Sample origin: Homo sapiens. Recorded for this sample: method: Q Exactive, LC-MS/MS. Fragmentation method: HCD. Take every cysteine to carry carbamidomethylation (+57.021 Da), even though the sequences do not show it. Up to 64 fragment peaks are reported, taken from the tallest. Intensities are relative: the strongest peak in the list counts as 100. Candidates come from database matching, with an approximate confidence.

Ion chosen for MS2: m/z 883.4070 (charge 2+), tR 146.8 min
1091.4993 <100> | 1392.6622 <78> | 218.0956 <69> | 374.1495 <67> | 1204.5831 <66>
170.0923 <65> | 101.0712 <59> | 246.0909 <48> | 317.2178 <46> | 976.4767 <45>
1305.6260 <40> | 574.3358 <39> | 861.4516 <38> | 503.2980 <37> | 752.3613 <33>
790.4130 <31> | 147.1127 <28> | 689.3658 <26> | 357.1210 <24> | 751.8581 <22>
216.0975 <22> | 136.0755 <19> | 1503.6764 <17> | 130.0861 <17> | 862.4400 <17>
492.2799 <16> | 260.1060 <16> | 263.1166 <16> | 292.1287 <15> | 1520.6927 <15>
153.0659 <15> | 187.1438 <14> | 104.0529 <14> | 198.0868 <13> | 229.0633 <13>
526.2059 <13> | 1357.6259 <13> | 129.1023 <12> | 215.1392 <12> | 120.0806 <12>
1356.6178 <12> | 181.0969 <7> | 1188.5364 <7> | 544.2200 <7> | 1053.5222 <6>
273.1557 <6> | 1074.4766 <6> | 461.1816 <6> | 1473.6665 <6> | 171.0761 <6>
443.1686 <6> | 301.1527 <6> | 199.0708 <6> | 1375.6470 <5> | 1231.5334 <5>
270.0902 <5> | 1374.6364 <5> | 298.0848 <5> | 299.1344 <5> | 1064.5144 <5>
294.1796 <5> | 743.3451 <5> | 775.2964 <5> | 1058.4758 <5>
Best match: NMQSTLDDATDAWGIK [99%]
Modified residues: none
Elemental formula: C74H116N20O28S
Calculated mass: 1764.7989 Da
Source protein: Stomatin (STOM, P27105)
Residues: 173-188
Residues whose order the peaks leave open: N1-M2, G14-I15
Identified fragments: immonium Q (101.0712), immonium M (104.0529), y1-H2O (129.1023), y1-NH3 (130.0861), y1 (147.1127), int(TL-CO) (187.1438), int(QS-H2O) (198.0868), int(TL) (215.1392), int(QS) (216.0975), a2 (218.0956), b2-NH3 (229.0633), b2 (246.0909), int(MQ) (260.1060), y3 (317.2178), b3-NH3 (357.1210), b3 (374.1495), b4-H2O (443.1686), b4 (461.1816), y4 (503.2980), b5-H2O (544.2200), y5 (574.3358), y6 (689.3658), y14-H2O²⁺ (751.8581), y14-NH3²⁺ (752.3613), y7 (790.4130), y8 (861.4516), y9 (976.4767), y10-NH3 (1074.4766), y10 (1091.4993), y11 (1204.5831), y12 (1305.6260), y13-NH3 (1375.6470), y13 (1392.6622)